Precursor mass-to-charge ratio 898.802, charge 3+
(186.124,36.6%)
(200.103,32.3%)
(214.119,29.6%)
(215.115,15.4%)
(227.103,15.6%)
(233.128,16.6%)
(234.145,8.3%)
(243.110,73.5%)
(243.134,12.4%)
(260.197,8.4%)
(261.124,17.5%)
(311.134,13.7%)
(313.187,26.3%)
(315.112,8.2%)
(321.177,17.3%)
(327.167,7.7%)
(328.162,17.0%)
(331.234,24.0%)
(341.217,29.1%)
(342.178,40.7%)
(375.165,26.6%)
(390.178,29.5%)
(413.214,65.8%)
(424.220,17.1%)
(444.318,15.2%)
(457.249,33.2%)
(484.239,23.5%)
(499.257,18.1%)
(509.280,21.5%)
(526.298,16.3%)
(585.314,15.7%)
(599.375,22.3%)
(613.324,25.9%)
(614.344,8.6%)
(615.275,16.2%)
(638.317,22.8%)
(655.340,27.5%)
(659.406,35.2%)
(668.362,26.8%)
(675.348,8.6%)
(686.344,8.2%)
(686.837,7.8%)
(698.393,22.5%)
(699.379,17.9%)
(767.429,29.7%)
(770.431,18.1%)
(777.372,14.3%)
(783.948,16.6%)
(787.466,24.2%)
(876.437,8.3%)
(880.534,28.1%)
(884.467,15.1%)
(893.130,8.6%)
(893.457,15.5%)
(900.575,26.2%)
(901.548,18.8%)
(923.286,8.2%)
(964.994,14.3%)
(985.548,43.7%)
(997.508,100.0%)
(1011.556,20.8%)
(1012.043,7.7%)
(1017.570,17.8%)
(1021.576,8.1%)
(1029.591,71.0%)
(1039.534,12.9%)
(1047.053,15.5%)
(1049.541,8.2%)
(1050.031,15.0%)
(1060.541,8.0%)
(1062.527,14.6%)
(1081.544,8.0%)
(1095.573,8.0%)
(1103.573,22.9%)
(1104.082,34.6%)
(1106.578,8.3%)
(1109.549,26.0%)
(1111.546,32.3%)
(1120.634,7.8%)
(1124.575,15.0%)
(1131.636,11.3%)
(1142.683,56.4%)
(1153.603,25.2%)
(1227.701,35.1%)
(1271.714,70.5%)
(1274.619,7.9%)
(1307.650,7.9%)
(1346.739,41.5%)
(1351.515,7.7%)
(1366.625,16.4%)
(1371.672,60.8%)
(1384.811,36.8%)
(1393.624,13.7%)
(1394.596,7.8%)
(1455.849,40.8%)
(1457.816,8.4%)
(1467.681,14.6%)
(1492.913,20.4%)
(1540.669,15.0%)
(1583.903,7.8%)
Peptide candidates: no confident match
Measured neutral mass: 2693.384 Da

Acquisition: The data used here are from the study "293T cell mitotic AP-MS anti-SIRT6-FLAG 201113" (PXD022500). Taxon: Homo sapiens. Sample details: strain: HEK293T; material: cells; treatment: paclitaxel (mitotic arrest); time: mitosis; medium: DMEM with 10% fetal bovine serum; extract: anti-FLAG immunoprecipitation, in-gel digest. Proteolysis was carried out with trypsin. Mass spectrometer: Q Exactive HF. Fragmentation method: HCD.